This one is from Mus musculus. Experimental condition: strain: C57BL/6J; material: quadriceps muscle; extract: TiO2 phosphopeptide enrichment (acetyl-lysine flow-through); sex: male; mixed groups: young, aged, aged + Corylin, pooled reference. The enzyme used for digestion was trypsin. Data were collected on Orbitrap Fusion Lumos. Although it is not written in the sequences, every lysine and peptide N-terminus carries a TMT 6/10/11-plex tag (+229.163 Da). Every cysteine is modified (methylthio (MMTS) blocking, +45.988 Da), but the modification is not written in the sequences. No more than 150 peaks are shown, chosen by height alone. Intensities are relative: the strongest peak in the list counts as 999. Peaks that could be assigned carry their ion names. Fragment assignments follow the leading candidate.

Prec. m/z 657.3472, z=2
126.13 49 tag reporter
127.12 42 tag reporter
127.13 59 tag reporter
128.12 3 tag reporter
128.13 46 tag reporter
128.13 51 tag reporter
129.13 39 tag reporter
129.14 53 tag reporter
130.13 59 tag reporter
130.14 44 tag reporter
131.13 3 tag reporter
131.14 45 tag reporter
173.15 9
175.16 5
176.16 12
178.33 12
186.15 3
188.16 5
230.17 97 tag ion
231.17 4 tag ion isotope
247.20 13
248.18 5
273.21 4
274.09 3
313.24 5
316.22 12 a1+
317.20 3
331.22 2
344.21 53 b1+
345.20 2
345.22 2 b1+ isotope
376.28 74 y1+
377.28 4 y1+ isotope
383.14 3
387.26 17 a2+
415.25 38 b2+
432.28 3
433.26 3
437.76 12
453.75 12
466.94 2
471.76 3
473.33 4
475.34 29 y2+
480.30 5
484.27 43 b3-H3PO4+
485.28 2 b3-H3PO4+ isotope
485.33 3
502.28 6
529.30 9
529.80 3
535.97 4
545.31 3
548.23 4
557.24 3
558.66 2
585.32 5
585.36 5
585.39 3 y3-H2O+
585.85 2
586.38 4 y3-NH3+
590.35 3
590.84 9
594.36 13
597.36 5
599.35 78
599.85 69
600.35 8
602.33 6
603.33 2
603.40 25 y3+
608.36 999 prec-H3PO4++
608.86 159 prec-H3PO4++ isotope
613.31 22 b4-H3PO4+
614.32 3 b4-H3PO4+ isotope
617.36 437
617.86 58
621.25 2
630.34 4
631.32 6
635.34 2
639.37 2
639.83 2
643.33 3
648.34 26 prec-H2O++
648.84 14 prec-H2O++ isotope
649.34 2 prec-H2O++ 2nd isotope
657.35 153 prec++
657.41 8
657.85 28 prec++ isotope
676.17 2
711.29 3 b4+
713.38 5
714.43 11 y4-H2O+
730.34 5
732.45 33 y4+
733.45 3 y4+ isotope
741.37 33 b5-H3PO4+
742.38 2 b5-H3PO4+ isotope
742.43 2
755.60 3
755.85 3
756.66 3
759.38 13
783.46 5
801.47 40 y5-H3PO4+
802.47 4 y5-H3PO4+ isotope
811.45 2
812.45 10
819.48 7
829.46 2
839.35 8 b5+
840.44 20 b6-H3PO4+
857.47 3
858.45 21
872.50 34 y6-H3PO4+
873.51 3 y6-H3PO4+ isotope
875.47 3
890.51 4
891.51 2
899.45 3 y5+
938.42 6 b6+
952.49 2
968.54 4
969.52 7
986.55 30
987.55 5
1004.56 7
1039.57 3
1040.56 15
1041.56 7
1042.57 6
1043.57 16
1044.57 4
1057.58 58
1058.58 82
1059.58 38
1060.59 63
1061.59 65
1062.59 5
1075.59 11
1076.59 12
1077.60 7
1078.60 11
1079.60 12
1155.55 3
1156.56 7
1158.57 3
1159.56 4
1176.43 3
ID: NAS[Phospho]EQVK - 0.99
Formula: C47[13C]8H95N12[15N]2O20P
Calculated mass: 1312.6794 Da
Share of listed intensity explained: 63%
Bond coverage: 6 of 6
Protein: Ketohexokinase (Khk, P97328)
Residues: 142-148
Neutral mass: 1312.680 Da